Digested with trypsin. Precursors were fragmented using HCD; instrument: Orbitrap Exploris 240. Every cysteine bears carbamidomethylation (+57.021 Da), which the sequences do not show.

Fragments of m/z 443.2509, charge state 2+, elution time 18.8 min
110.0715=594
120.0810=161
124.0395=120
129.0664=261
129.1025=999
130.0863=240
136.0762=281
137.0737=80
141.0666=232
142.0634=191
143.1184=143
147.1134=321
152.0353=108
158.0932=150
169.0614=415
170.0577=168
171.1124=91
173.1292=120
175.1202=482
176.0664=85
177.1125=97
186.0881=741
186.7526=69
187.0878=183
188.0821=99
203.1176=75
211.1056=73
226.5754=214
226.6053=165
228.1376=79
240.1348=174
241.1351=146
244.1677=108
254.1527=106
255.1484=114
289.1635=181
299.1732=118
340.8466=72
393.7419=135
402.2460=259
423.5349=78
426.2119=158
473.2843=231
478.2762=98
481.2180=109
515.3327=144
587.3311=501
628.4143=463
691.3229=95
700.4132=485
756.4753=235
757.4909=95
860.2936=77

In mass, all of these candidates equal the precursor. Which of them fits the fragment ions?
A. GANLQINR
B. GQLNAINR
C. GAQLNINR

B = GQLNAINR.

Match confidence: almost certain
Assignments: 175.1202: y1, 289.1635: y2, 402.2460: y3, 473.2843: y4, 587.3311: y5, 700.4132: y6, 186.0881: b2, 299.1732: b3, 169.0614: b2-NH3, 158.0932: a2